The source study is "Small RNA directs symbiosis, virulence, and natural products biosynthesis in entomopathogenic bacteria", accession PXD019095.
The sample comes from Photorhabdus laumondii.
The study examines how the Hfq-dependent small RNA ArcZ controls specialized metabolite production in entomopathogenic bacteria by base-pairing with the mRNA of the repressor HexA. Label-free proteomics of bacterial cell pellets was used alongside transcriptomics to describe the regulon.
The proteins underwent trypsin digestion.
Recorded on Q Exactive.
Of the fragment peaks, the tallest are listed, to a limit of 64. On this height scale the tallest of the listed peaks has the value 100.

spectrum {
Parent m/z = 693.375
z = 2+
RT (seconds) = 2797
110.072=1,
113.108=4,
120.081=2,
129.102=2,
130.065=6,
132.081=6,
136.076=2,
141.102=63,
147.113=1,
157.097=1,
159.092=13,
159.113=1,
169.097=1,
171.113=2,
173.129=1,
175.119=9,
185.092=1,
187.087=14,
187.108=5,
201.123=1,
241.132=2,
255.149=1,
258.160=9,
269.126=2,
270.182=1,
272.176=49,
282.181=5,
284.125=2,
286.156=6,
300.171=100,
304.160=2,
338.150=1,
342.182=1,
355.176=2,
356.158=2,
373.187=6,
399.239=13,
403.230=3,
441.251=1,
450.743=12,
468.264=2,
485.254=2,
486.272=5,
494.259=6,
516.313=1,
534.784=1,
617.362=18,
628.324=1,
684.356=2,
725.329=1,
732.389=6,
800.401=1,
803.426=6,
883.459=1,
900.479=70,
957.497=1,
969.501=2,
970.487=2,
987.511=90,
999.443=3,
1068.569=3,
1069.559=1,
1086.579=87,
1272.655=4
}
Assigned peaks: [(175.12, "y1"), (304.16, "y2"), (403.23, "y3"), (516.31, "y4"), (617.36, "y5"), (732.39, "y6"), (803.43, "y7"), (900.48, "y8"), (450.74, "y8++"), (987.51, "y9"), (494.26, "y9++"), (1086.58, "y10"), (1272.66, "y11"), (300.17, "b2"), (399.24, "b3"), (486.27, "b4"), (286.16, "y2-H2O"), (883.46, "y8-NH3"), (969.50, "y9-H2O"), (970.49, "y9-NH3"), (485.25, "y9-H2O++"), (1068.57, "y10-H2O"), (1069.56, "y10-NH3"), (534.78, "y10-H2O++"), (628.32, "y11-NH3++"), (468.26, "b4-H2O"), (272.18, "a2"), (141.10, "internal PA-CO"), (157.10, "internal SP-CO"), (159.11, "internal VS-CO"), (169.10, "internal PA"), (185.09, "internal SP"), (187.11, "internal VS"), (284.13, "internal PAD"), (355.18, "internal WVS-H2O"), (373.19, "internal WVS"), (159.09, "Imm-W")]
First choice: IWVSPADTIVER - 99%
Modified residues: none; Chemical formula: C63H100N16O19; Monoisotopic mass: 1384.7351 Da; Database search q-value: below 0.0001; Measured neutral mass: 1384.735 Da; Order not fixed by the main ion series: none